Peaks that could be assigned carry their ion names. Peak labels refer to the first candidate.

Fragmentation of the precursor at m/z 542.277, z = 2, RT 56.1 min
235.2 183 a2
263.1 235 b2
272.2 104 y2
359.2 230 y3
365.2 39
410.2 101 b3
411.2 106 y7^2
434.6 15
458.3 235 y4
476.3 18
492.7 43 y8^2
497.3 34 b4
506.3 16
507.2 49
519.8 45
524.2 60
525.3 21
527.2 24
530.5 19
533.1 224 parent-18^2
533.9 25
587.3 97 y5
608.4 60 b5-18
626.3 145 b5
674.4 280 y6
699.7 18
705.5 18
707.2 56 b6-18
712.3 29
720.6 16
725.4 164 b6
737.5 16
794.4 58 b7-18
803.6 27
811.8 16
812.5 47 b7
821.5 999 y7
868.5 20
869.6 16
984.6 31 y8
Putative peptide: VYFSEVSPR (confidence 99%)
Modified residues: none
Backbone bonds with an ion: 7 of 8
Residues the ladder does not order: P8-R9

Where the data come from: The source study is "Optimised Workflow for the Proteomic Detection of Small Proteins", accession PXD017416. The sample under study is from Bacillus subtilis subsp. subtilis str. 168. Proteolysis was carried out with trypsin. Fragmentation was done with CID. Fragment tolerance: 0.5 m/z.